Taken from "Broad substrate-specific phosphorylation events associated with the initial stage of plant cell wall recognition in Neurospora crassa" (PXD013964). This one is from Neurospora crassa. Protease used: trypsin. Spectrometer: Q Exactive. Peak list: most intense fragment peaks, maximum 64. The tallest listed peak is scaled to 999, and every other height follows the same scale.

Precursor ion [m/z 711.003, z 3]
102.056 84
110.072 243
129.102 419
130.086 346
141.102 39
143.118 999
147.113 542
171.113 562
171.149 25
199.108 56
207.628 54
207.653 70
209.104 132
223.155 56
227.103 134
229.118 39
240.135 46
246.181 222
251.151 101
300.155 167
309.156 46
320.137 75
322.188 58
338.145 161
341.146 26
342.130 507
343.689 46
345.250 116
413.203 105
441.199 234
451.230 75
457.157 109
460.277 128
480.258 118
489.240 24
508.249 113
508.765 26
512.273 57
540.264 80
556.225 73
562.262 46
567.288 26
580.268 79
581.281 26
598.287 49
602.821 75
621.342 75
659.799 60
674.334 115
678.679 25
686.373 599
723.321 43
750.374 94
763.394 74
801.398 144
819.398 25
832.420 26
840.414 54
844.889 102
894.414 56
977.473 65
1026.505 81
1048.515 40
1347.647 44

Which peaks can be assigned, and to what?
{"143.118": "a2", "686.373": "y6", "171.113": "b2", "147.113": "y1", "342.130": "internal DPE", "129.102": "y1-18", "130.086": "y1-17", "110.072": "imm. H", "441.199": "internal VDPE", "246.181": "y2", "300.155": "b3", "338.145": "internal EAH", "801.398": "y7", "227.103": "internal PE", "209.104": "internal AH", "460.277": "y4", "480.258": "a5", "345.250": "y3", "674.334": "b13-98^2", "508.249": "b5", "457.157": "internal DPED", "844.889": "b16-98^2", "251.151": "internal HL", "750.374": "b7", "102.056": "imm. E", "1026.505": "y10-98", "540.264": "internal PEDVV", "451.230": "internal EAHL", "621.342": "b6", "320.137": "internal EAH-18", "763.394": "y14-98^2", "322.188": "internal AHL", "223.155": "internal HL-28", "199.108": "internal PE-28", "343.689": "y6^2", "1347.647": "b13-98", "723.321": "b13^2", "229.118": "internal VE", "567.288": "b11-98^2"}

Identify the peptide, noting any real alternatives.
AVEAHLEKEGS(+79.97)VDPEDVVK
Confidence: 99%

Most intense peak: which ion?
What appears at m/z 143.118 is a2, namely the first 2 residues (AV), charge 1+, minus CO.

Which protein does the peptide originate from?
H/ACA ribonucleoprotein complex subunit 2 (NCU08951, Q1K6L4), residues 50 to 68.